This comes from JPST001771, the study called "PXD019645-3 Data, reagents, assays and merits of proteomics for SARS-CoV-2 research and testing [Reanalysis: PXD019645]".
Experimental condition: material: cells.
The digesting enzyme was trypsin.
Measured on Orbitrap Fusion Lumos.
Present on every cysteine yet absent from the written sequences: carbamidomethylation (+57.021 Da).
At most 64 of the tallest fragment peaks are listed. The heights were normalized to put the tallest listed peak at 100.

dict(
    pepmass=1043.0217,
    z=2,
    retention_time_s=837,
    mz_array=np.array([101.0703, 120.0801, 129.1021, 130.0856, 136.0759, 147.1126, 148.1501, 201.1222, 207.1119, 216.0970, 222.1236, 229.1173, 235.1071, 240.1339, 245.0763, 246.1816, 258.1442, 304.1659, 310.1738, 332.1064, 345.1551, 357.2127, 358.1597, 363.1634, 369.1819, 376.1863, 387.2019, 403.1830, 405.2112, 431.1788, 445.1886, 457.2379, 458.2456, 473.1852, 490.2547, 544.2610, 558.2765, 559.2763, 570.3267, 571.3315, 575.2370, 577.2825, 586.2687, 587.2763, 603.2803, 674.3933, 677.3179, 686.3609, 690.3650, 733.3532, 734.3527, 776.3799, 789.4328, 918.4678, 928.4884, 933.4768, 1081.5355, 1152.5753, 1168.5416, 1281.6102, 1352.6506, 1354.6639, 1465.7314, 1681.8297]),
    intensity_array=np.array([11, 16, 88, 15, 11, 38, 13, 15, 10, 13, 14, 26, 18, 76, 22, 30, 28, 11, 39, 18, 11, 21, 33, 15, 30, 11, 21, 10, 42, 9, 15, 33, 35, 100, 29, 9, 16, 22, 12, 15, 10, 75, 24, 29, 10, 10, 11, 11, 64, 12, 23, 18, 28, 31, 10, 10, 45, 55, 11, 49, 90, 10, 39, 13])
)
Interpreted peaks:
imm Q: 101.0703
imm F: 120.0801
y1-H2O: 129.1021
y1-NH3: 130.0856
imm Y: 136.0759
y1: 147.1126
LS internal: 201.1222
FS-CO internal: 207.1119
SQ internal: 216.0970
EV internal: 229.1173
FS internal: 235.1071
b2-H2O: 240.1339
DE internal: 245.0763
y2: 246.1816
b2: 258.1442
SDE internal: 332.1064
FSQ-H2O internal: 345.1551
y3-H2O: 357.2127
FSQ internal: 363.1634
b3-H2O: 387.2019
b3: 405.2112
SDEV internal: 431.1788
LSDE internal: 445.1886
y4: 490.2547
y5-H2O: 559.2763
y5: 577.2825
b5-NH3: 603.2803
y6: 690.3650
y7: 789.4328
y8: 918.4678
b8: 933.4768
y9: 1081.5355
y10: 1152.5753
y11: 1281.6102
y12: 1352.6506
y13: 1465.7314
Putative peptide: EKFSQLAEAYEVLSDEVK (0.99)
Modified residues: none; Theoretical neutral mass: 2084.0314 Da; Bond coverage: 14 of 17; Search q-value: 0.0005